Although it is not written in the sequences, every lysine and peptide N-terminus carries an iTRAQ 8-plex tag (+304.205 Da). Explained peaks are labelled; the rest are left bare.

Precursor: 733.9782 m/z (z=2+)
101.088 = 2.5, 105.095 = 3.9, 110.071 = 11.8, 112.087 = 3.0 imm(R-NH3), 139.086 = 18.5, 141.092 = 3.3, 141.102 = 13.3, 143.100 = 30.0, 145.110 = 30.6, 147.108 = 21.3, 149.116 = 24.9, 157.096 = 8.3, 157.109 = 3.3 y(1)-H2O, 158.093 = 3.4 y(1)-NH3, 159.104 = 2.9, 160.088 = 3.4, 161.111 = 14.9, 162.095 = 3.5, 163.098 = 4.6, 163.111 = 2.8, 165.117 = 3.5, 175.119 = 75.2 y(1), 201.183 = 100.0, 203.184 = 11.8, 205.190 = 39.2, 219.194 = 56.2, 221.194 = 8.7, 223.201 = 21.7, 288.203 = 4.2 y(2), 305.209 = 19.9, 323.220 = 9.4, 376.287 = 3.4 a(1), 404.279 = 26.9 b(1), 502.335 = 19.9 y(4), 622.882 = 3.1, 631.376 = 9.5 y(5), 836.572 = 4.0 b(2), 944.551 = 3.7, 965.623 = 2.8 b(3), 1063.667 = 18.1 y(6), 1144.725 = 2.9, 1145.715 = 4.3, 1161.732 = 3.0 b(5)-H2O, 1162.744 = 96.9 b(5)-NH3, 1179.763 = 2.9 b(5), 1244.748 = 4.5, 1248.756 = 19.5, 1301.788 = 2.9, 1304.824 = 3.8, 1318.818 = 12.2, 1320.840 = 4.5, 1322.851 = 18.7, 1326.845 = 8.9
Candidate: VKETLLR - 0.98
Modified residues: only the fixed ones
Precursor mass error: -1.6 ppm
Matched intensity: 33%
Bond coverage: 5 of 6
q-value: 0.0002
Residues the ladder does not order: T4-L5

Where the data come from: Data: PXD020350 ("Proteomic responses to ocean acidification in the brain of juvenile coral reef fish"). The material is from Acanthochromis polyacanthus. Whole brain proteins from AllPrep flow-through, acetone precipitated, urea lysis, trypsin digestion, Sep-Pak desalting, iTRAQ 8-plex labelling of pooled samples, SCX fractionation into 15 fractions, nanoLC-MS/MS on Q Exactive HF, positive mode, top-10 HCD, three technical replicates. Sample details: material: whole brain; time: juvenile, 5 weeks old; extract: protein, tryptic peptides, SCX fractionated; mixed channels: control and elevated CO2 (short-term, long-term, inter-generational) for sensitive and tolerant parental phenotypes. Digestion: trypsin. The experiment used Q Exactive HF as its mass spectrometer.